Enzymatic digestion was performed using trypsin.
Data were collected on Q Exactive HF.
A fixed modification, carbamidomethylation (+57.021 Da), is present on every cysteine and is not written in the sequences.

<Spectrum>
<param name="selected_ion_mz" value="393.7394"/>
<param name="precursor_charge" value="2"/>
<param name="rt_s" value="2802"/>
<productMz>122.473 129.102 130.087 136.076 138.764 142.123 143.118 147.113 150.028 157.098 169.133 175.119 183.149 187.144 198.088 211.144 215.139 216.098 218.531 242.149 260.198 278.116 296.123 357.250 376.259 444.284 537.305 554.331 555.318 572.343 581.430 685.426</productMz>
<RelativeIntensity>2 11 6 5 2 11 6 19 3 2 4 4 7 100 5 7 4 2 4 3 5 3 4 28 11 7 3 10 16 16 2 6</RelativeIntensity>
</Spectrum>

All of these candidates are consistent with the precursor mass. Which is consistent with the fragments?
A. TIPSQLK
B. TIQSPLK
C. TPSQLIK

B, namely TIQSPLK.

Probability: 99%
Peak annotations: y1-H2O (129.102) | y1-NH3 (130.087) | y1 (147.113) | internal-PL-CO (183.149) | a2 (187.144) | internal-QS-H2O (198.088) | internal-PL (211.144) | b2 (215.139) | internal-QS (216.098) | internal-IQ (242.149) | y2 (260.198) | y3 (357.250) | y4 (444.284) | y5-H2O (554.331) | y5-NH3 (555.318) | y5 (572.343) | y6 (685.426)